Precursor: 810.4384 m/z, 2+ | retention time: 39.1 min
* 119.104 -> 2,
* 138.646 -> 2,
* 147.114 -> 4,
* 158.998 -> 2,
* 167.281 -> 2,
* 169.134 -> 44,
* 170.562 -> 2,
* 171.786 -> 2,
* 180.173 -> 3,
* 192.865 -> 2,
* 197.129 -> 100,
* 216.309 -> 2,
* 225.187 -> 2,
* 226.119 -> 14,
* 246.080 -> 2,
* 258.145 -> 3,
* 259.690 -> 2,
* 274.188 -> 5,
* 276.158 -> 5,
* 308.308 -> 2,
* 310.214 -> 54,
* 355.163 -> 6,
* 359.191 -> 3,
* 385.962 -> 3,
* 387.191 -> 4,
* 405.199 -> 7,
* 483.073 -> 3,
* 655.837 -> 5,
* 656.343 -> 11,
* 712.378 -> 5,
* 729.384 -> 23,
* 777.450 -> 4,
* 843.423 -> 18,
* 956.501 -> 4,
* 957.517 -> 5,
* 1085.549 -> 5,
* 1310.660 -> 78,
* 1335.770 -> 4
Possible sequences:
  PVLPQEINPQVEEK, very strong
Molecular formula: C72H118N18O24; Theoretical neutral mass: 1618.8566 Da; Matched intensity: 86%; Source protein: Sterile alpha motif domain-containing protein 15 (SAMD15, Q9P1V8); Position in protein: 381-394
Ions assigned: 147.114 (y1 +K); 276.158 (y2 +E); 405.199 (y3 +E); 729.384 (y6 +PQV); 843.423 (y7 +N); 956.501 (y8 +I); 1085.549 (y9 +E); 1310.660 (y11 +PQ); 655.837 (y11^2); 712.378 (y12^2 +L); 197.129 (b2 +PV); 310.214 (b3 +L); 777.450 (b7); 258.145 (y2-H2O); 387.191 (y3-H2O); 169.134 (a2); 226.119 (int PQ); 355.163 (int PQE)

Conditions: Biological source: Homo sapiens. Method used for fragmentation: HCD.